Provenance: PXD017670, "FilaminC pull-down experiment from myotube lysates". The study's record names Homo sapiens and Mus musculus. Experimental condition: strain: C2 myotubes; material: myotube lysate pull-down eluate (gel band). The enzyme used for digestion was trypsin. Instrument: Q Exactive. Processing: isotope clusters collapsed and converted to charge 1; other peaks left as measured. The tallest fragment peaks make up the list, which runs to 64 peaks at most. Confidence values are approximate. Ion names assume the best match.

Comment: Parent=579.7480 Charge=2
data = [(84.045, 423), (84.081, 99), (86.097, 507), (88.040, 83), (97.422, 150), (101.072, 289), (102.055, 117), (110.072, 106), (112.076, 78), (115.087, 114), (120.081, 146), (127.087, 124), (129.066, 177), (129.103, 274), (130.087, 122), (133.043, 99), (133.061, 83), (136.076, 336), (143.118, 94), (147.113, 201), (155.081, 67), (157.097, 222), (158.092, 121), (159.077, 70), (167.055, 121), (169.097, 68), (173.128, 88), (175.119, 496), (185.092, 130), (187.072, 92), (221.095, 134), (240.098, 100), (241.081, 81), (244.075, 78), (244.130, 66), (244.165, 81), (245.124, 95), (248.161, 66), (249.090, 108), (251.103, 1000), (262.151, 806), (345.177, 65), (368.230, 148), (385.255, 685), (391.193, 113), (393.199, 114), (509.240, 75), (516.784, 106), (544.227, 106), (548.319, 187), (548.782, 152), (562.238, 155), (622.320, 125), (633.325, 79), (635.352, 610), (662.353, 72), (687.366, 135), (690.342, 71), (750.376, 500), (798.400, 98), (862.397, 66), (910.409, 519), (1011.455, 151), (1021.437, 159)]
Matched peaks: 175.119 y1 +R; 385.255 y3 +PI; 548.319 y4 +Y; 635.352 y5 +S; 750.376 y6 +D; 910.409 y7 +C[Carbamidomethyl]; 1011.455 y8 +T; 249.090 b2 +M[Oxidation]T; 158.092 y1-NH3; 368.230 y3-NH3; 185.092 b2-CH4SO; 221.095 a2; 86.097 L/I immonium; 88.040 D immonium; 133.043 C(cam) immonium; 136.076 Y immonium
Top hit: M[Oxidation]TC[Carbamidomethyl]DSYPIR
Confidence in the match: confident
Runners-up: n/a
Mods: oxidation on M1 and carbamidomethylation on C3 | Molecular formula: C47H75N13O17S2 | Matched intensity: 39% | Bond coverage: 7 of 8 | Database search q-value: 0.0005 | Protein: Zinc finger CCCH-type antiviral protein 1 (Zc3hav1, Q3UPF5) | Residues: 669-677 | Organism: Mus musculus | Precursor neutral mass: 1157.481 Da | Residues the ladder does not order: P7-I8